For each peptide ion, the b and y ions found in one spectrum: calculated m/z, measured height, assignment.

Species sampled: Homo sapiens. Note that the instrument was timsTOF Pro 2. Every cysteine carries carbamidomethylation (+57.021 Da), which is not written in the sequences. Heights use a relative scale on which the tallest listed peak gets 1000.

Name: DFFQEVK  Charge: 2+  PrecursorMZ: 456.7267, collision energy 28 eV
peak 246.18 / 168 y2
peak 263.10 / 313 b2
peak 375.22 / 234 y3
peak 503.28 / 243 y4
peak 650.35 / 1000 y5
peak 667.27 / 107 b5
peak 797.42 / 56 y6

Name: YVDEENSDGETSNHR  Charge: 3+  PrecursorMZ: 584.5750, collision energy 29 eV
peak 307.65 / 260 y5(2+)
peak 312.18 / 260 y2
peak 378.17 / 729 b3
peak 426.22 / 302 y3
peak 458.20 / 656 y8(2+)
peak 501.72 / 354 y9(2+)
peak 507.21 / 219 b4
peak 513.25 / 365 y4
peak 558.74 / 708 y10(2+)
peak 614.30 / 583 y5
peak 623.26 / 250 y11(2+)
peak 687.78 / 365 y12(2+)
peak 745.29 / 1000 y13(2+)
peak 794.83 / 365 y14(2+)
peak 800.36 / 458 y7
peak 837.33 / 104 b7
peak 915.39 / 219 y8
peak 1002.42 / 104 y9

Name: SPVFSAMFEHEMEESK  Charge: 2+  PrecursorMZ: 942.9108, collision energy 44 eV
peak 284.16 / 1000 b3
peak 363.19 / 246 y3
peak 431.23 / 947 b4
peak 492.23 / 631 y4
peak 518.26 / 649 b5
peak 589.30 / 790 b6
peak 623.27 / 193 y5
peak 720.34 / 175 b7
peak 752.31 / 193 y6
peak 889.37 / 351 y7
peak 996.45 / 579 b9
peak 1018.41 / 474 y8
peak 1165.48 / 193 y9
peak 1296.52 / 614 y10
peak 1367.56 / 175 y11

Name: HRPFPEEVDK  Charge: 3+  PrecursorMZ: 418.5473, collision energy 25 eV
peak 262.14 / 884 y2
peak 269.65 / 631 b4(2+)
peak 294.17 / 884 b2
peak 310.15 / 495 y5(2+)
peak 358.68 / 600 y6(2+)
peak 361.21 / 284 y3
peak 382.70 / 621 b6(2+)
peak 391.22 / 232 b3
peak 447.22 / 874 b7(2+)
peak 480.74 / 505 y8(2+)
peak 490.25 / 453 y4
peak 496.75 / 547 b8(2+)
peak 538.29 / 1000 b4
peak 554.26 / 653 b9(2+)
peak 558.79 / 769 y9(2+)
peak 619.29 / 221 y5
peak 716.35 / 295 y6
peak 764.38 / 442 b6
peak 863.41 / 137 y7
peak 893.43 / 432 b7

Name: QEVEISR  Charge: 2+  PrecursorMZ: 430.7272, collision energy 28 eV
peak 258.11 / 135 b2
peak 262.15 / 259 y2
peak 375.24 / 466 y3
peak 486.22 / 40 b4
peak 504.28 / 1000 y4
peak 599.30 / 100 b5
peak 603.35 / 952 y5
peak 686.34 / 159 b6
peak 732.39 / 383 y6

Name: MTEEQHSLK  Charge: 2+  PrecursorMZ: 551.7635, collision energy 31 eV
peak 260.20 / 1000 y2
peak 347.23 / 255 y3
peak 362.14 / 255 b3
peak 484.29 / 104 y4
peak 612.35 / 217 y5
peak 619.24 / 292 b5
peak 741.39 / 396 y6
peak 870.43 / 500 y7
peak 971.48 / 434 y8

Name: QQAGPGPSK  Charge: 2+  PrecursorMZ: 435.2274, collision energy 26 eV
peak 234.14 / 604 y2
peak 385.18 / 346 b4
peak 388.22 / 1000 y4
peak 482.24 / 762 b5
peak 485.27 / 386 y5
peak 542.29 / 307 y6
peak 636.31 / 960 b7
peak 723.34 / 644 b8